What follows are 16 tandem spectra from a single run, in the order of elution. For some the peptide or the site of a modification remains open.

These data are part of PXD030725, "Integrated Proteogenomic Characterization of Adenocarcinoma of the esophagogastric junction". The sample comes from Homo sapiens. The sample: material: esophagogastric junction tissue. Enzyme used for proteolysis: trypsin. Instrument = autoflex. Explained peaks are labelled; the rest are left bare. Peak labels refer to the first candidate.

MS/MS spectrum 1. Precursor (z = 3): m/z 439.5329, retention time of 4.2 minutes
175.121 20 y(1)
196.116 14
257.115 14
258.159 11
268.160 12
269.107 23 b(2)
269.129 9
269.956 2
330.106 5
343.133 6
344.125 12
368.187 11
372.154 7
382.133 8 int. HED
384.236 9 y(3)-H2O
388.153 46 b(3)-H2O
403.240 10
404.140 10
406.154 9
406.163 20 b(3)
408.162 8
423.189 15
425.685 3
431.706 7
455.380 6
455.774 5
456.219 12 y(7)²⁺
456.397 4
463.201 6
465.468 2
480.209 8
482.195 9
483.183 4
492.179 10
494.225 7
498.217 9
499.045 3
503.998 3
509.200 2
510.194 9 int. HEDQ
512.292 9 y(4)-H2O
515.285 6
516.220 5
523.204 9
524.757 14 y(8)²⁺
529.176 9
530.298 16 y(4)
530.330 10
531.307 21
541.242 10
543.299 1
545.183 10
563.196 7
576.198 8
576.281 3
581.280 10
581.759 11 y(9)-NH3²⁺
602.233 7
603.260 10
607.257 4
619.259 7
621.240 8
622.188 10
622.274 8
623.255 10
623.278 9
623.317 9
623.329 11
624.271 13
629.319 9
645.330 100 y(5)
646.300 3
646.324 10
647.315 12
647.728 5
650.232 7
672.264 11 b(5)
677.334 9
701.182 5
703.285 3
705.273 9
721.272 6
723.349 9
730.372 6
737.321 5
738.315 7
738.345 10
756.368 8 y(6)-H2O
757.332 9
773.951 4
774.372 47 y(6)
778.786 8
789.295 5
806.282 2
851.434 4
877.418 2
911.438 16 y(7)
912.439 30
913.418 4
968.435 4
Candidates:
1) HMHHEDQQVR, probability 99%
Molecular formula: C53H81N21O17S

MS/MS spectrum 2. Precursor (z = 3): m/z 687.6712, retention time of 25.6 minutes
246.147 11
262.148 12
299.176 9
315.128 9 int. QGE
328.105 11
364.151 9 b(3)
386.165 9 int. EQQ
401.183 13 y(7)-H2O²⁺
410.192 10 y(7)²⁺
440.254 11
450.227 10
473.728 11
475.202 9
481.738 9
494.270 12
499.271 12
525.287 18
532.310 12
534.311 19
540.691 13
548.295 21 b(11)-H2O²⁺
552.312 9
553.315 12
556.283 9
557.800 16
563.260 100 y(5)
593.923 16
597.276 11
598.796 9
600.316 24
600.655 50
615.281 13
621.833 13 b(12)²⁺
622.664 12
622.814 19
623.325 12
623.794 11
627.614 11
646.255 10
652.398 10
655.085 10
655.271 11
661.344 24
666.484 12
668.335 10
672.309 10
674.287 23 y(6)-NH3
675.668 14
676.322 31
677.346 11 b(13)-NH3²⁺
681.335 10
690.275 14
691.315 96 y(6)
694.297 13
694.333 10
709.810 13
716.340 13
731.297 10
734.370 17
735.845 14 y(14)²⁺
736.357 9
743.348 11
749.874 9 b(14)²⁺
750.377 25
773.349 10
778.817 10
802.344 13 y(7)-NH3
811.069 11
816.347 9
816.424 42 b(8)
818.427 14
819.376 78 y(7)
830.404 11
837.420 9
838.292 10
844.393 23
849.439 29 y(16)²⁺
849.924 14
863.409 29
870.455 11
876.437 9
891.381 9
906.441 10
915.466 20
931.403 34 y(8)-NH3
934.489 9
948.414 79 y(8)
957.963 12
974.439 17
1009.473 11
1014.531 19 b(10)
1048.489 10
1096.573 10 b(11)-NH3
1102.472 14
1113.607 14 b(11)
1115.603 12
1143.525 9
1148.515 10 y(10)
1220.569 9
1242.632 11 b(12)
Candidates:
1) FSEVKPAGPTVEQQGEMAR, probability 99%
Molecular formula: C88H141N25O30S

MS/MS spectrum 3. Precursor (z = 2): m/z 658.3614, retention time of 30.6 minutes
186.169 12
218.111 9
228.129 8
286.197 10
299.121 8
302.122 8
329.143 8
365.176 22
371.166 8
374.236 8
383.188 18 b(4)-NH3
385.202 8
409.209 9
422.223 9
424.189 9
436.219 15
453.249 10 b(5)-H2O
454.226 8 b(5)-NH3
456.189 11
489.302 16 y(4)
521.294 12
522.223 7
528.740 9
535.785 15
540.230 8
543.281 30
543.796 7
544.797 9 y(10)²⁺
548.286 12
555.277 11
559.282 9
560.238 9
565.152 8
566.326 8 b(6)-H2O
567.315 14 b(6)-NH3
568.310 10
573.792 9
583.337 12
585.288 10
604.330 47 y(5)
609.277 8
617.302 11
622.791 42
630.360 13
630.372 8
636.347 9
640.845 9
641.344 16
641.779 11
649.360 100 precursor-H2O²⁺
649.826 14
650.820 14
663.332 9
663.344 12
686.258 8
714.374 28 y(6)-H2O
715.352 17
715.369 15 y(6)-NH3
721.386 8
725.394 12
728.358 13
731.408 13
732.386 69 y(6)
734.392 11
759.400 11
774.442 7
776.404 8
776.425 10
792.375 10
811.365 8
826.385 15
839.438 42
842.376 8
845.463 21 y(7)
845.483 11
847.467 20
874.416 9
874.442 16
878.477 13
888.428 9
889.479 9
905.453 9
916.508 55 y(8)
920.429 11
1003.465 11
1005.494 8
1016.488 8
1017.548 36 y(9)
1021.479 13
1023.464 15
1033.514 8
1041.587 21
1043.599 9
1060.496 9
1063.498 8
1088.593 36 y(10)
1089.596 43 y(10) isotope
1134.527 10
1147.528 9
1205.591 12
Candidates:
1) QVATALQN(+0.98)LQTK, probability 98%
Molecular formula: C56H98N16O20

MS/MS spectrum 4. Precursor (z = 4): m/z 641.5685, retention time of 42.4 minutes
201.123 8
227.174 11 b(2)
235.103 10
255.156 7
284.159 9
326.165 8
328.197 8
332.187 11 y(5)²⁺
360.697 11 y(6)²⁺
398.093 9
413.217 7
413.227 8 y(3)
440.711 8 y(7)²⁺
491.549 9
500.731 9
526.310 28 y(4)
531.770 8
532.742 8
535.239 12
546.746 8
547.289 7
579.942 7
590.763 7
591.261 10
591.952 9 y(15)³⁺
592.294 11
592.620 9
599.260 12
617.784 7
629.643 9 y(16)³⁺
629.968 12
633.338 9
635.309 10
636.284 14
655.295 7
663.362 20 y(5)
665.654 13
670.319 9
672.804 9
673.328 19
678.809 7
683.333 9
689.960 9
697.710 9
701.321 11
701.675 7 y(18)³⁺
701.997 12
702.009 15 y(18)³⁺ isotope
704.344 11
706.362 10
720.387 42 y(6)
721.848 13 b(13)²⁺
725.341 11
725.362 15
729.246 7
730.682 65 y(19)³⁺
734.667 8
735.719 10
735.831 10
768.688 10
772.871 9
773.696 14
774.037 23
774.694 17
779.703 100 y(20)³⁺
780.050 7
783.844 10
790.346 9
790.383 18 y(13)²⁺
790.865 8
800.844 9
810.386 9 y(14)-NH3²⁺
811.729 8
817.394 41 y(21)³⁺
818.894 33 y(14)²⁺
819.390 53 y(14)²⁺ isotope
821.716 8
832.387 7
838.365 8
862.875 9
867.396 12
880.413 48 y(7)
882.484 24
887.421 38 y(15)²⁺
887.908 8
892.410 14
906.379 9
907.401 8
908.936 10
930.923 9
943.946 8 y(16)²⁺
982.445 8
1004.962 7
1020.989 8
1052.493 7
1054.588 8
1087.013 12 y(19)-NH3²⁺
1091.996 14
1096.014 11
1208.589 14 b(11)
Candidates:
1) LLFSSELHGHSFSQLC(+57.02)GHITHR, probability 99%
Molecular formula: C113H171N35O32S

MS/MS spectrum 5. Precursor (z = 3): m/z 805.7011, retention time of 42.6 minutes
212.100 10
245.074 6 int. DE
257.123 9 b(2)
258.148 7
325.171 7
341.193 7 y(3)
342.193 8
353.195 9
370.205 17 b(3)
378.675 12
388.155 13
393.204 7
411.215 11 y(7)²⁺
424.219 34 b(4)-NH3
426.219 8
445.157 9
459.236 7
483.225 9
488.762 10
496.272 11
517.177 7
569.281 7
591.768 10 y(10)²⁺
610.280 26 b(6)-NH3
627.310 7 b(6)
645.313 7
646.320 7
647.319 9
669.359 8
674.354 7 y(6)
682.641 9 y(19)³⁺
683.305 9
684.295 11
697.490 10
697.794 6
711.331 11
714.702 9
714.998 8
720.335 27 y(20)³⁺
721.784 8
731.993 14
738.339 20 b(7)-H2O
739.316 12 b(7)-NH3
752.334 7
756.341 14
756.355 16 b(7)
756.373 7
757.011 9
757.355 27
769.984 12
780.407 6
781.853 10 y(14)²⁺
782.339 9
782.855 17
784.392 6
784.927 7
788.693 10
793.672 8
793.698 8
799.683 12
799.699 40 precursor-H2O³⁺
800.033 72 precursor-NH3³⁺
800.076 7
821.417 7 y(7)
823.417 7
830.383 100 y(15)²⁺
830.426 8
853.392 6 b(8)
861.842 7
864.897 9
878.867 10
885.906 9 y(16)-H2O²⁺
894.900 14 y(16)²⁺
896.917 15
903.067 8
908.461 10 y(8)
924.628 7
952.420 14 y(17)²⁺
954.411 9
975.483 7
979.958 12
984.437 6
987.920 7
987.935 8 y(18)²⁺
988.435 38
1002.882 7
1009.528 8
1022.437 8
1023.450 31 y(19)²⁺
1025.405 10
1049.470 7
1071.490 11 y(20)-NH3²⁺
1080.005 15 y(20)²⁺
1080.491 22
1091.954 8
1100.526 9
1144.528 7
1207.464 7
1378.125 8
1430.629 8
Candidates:
1) QQIAADEPPPEGC(+57.02)NSFFSVHGK, probability 99%
Molecular formula: C105H155N29O35S

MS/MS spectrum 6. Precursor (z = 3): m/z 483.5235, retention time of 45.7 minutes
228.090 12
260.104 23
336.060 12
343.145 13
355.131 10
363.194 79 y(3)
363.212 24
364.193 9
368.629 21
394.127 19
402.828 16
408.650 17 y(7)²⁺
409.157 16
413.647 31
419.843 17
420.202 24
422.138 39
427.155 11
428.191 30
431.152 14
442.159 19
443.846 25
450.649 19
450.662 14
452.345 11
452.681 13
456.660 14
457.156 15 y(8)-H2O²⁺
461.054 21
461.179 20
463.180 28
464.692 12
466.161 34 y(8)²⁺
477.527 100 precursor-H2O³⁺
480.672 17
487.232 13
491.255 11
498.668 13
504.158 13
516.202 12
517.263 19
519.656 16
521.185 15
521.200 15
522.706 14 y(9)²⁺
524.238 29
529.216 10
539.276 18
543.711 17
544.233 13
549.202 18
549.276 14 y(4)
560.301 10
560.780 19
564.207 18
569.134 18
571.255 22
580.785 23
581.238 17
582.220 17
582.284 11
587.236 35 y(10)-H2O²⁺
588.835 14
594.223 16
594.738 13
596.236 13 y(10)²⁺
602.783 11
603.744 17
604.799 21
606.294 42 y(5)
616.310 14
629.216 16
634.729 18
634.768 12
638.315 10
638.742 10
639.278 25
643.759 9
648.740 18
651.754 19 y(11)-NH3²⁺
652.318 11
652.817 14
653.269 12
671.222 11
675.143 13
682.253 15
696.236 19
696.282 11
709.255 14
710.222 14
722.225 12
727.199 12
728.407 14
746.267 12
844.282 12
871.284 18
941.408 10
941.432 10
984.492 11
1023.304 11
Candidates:
1) EQFLDGDGWTSR + a calcium ion in place of two protons (+37.947 Da) (site open), probability 90%

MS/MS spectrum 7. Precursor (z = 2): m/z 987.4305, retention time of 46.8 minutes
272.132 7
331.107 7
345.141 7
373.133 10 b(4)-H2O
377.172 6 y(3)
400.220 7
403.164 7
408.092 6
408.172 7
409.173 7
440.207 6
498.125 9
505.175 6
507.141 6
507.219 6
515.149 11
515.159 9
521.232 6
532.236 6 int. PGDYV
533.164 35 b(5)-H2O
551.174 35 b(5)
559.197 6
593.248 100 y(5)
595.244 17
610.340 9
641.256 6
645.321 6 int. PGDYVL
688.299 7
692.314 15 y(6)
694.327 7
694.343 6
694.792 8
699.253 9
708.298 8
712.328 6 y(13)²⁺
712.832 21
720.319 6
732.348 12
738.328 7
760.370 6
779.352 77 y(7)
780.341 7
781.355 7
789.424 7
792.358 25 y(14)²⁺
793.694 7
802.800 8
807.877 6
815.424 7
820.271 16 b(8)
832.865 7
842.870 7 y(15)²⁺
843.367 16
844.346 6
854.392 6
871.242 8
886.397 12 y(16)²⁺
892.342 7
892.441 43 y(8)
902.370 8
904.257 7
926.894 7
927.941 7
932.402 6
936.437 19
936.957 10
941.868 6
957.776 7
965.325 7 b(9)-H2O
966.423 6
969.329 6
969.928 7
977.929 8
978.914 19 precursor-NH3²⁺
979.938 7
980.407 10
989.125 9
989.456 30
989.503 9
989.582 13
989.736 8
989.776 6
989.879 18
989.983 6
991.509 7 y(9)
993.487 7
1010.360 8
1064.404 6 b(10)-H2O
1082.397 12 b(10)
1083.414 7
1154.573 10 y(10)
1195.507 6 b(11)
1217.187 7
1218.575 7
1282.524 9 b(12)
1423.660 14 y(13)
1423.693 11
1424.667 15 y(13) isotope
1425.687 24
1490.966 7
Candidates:
1) DSSTC(+57.02)PGDYVLSVSEN(+0.98)SR, probability 95%
Molecular formula: C79H124N22O35S

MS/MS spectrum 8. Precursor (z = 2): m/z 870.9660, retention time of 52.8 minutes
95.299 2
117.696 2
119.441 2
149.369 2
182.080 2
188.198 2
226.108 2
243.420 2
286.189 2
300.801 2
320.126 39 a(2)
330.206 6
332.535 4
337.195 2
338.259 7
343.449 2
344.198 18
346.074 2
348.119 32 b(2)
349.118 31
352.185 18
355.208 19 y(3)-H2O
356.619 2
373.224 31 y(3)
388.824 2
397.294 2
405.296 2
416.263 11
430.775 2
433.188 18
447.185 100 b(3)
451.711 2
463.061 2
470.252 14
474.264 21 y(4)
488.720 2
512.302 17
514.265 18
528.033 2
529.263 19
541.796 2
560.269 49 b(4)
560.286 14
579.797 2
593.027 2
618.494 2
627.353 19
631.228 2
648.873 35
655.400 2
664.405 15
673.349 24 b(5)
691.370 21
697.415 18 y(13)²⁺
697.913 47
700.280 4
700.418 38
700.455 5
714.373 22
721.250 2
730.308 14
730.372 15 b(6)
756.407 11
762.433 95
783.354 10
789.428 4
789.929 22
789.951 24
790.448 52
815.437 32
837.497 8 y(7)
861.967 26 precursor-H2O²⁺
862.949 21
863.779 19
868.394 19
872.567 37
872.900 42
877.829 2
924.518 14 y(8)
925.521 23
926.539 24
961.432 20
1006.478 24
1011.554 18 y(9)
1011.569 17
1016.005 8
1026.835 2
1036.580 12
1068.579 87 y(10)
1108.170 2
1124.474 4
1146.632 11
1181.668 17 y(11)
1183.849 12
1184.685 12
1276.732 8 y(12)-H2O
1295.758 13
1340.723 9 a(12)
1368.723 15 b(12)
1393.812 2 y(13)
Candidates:
1) W(+31.99)EVLIGSSHILTPTR, probability 90%
Molecular formula: C78H125N21O24

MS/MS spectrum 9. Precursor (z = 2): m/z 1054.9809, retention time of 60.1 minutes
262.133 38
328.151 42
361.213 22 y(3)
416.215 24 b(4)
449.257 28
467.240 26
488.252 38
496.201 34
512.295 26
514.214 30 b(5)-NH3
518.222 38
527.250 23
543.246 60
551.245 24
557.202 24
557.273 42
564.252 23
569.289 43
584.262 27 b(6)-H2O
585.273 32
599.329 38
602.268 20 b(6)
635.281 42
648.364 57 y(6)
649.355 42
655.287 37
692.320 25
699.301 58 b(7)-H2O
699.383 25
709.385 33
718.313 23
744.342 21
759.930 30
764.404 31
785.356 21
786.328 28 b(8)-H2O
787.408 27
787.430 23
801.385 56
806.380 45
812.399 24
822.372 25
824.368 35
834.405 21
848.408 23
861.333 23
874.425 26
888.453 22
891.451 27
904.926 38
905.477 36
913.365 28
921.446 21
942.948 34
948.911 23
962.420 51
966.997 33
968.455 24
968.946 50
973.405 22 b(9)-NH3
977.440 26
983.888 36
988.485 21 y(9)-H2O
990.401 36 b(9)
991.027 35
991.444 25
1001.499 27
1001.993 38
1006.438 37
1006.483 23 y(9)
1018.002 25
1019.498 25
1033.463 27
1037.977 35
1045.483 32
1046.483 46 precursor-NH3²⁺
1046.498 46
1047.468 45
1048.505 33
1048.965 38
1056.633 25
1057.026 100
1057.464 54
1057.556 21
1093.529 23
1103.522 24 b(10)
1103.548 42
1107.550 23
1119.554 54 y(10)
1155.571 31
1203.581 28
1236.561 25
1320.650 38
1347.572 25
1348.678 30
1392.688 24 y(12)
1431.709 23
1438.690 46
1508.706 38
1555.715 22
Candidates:
1) SSQLDADSWIENDSLSVDK, probability 50%

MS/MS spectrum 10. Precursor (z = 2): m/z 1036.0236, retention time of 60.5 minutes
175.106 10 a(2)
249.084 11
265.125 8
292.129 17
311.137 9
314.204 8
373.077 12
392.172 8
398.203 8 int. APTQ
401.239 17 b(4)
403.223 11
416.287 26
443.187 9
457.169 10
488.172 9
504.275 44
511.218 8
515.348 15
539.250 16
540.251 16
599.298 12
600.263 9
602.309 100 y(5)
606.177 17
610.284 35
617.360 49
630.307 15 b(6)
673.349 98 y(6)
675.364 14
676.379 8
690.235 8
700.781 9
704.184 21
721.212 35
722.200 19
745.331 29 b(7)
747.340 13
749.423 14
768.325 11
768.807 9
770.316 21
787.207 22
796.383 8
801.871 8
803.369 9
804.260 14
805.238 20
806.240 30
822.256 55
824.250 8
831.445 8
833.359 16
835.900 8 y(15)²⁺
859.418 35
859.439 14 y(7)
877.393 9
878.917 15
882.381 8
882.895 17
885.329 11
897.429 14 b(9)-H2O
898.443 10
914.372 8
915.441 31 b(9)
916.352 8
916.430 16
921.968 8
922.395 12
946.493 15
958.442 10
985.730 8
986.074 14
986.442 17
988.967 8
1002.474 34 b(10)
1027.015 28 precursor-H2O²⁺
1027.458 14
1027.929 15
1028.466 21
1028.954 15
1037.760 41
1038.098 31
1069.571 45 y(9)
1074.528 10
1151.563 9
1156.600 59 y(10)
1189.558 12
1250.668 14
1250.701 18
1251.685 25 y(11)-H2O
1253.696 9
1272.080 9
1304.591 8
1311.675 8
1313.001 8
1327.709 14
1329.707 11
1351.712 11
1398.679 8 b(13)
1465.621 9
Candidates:
1) TTVVNDN(+0.98)GLSPIWAPTQEK, probability 85%
Molecular formula: C91H143N23O32

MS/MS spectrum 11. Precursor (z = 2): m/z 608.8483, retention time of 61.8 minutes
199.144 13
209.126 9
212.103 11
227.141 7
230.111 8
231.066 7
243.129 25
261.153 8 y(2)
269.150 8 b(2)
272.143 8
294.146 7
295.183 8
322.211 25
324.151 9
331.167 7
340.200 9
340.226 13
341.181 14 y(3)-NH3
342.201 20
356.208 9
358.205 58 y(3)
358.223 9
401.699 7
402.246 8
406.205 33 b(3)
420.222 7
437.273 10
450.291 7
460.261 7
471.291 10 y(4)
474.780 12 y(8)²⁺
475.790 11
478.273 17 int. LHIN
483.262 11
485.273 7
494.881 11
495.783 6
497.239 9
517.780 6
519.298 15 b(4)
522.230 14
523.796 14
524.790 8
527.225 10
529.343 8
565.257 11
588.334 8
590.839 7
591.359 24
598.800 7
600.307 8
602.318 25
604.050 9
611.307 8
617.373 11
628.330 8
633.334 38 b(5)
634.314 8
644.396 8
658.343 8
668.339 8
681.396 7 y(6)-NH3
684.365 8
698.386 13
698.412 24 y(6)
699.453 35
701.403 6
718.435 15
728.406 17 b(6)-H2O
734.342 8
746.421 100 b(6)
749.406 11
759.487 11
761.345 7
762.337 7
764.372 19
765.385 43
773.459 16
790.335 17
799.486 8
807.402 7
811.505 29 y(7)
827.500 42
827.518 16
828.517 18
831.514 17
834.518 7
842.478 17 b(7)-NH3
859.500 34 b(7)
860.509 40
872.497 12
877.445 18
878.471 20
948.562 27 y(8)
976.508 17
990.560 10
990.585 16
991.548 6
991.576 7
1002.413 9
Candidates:
1) (+26.02)-ELHINLIPNK, probability 85%

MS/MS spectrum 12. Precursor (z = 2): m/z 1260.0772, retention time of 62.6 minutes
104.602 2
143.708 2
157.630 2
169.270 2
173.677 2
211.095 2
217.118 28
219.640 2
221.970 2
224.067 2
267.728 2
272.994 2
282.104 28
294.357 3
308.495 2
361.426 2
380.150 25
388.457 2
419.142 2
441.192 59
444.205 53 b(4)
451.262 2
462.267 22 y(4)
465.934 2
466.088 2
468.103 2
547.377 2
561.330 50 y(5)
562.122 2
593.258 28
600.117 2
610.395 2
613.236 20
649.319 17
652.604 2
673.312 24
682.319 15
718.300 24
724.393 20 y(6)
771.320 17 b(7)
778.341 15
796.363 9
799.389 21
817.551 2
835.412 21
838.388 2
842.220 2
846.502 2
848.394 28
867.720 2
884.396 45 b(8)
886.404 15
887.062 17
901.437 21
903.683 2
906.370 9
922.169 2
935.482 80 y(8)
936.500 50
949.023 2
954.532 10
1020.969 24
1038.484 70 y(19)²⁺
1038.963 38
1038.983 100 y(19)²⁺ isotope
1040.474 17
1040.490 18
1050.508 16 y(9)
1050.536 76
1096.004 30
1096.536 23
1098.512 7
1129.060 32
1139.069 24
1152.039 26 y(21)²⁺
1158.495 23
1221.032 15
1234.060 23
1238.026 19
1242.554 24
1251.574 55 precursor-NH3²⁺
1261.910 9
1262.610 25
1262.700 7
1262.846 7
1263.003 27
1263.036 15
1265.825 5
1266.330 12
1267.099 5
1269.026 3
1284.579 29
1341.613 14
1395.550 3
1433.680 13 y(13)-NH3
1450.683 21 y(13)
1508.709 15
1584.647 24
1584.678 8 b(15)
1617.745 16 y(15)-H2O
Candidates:
1) TDLNPDN(+0.98)LQGGDDLDPNYVLSSR, probability 45%

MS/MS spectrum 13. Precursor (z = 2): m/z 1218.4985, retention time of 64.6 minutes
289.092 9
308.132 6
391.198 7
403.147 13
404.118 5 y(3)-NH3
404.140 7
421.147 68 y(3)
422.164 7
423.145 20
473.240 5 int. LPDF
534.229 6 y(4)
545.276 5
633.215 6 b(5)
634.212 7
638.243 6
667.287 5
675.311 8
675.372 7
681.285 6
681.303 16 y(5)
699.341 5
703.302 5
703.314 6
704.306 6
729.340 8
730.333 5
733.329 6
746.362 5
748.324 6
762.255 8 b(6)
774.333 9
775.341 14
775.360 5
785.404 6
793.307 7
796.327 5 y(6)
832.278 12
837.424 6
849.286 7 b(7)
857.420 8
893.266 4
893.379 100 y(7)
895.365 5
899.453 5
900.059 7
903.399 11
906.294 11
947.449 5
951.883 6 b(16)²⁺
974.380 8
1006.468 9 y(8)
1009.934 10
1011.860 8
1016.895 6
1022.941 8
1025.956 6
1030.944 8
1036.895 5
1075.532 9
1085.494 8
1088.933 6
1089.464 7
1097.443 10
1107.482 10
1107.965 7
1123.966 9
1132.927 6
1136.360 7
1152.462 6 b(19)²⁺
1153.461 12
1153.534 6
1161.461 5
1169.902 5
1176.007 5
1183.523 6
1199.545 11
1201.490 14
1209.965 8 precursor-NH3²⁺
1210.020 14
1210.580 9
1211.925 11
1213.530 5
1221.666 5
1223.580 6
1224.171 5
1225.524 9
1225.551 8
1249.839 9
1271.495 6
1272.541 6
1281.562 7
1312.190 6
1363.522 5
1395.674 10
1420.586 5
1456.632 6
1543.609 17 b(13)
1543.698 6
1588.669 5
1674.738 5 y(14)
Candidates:
1) DIDEC(+57.02)ESGIHNC(+57.02)LPDFIC(+57.02)QN, probability 99%
Molecular formula: C99H150N28O38S3

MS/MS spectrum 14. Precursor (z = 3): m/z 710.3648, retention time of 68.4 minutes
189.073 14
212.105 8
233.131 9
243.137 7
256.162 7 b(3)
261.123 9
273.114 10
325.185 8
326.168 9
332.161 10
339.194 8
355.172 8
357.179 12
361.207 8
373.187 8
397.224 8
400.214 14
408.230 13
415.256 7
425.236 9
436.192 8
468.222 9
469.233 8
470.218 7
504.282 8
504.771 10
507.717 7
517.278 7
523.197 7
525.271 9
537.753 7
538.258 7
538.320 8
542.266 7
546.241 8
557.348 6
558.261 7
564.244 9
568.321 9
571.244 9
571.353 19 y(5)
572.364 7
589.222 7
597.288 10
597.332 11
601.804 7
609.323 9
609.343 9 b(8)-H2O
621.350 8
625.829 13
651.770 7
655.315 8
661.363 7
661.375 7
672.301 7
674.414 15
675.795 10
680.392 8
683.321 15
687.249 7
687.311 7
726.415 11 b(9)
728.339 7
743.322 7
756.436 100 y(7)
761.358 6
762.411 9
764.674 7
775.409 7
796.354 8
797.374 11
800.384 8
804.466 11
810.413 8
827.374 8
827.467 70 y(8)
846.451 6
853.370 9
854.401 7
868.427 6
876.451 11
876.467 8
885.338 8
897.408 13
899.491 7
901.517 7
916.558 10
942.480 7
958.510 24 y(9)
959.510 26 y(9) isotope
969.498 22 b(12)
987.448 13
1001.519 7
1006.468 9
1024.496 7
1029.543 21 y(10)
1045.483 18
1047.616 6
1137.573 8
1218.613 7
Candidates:
1) ALAASAAAVDAGMAMAGQSPVLR, probability 90%
Molecular formula: C89H153N27O29S2

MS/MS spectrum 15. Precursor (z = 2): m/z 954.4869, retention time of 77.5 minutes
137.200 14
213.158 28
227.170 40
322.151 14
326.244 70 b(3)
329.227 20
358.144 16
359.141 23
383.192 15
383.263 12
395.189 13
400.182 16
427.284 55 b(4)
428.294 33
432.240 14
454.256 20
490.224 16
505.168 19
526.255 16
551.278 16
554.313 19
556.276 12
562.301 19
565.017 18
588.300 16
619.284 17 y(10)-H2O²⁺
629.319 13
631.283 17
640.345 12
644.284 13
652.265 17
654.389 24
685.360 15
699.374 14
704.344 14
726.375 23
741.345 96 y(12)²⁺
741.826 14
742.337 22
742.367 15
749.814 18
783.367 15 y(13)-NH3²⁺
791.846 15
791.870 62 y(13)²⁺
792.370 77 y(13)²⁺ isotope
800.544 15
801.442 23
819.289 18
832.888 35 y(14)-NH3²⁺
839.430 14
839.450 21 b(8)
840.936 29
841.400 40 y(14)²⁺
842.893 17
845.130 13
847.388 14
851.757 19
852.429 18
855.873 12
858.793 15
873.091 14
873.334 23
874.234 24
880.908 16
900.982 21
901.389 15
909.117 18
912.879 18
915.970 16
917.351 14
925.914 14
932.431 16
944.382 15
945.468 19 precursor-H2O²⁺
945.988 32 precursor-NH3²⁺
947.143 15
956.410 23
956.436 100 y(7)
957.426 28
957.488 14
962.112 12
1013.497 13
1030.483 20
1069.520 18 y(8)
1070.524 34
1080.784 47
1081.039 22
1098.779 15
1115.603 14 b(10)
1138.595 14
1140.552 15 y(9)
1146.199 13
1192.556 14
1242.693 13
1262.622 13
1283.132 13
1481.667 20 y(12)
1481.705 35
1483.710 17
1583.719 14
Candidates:
1) IIVTPEDAIYGWNFNR, probability 75%

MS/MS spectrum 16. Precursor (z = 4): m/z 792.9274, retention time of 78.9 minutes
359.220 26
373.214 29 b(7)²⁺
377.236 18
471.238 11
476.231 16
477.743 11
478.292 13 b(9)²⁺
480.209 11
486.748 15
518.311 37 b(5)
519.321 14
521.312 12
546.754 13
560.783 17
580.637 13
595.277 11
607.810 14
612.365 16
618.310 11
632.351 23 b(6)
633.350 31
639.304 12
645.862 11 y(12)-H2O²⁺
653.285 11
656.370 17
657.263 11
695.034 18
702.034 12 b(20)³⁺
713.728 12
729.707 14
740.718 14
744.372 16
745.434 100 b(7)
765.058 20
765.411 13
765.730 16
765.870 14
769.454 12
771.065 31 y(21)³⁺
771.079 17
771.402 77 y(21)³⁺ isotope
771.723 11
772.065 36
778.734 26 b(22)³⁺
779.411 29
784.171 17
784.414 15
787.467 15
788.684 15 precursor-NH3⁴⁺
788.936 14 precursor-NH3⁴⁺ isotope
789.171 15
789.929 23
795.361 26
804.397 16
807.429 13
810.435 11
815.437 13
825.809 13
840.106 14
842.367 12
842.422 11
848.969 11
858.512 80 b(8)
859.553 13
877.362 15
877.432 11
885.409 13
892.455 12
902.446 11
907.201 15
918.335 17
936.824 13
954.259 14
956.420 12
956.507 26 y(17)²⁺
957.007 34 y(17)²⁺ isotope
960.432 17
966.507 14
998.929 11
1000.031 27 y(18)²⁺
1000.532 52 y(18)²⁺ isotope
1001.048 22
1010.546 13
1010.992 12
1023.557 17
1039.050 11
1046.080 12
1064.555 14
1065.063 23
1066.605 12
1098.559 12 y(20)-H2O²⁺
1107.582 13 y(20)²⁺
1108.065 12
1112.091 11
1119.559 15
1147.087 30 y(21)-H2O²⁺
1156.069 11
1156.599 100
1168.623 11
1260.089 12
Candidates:
1) (+26.02)-AGLLHNILPSQSTDLHHSVGTELLSLVYK, probability 35%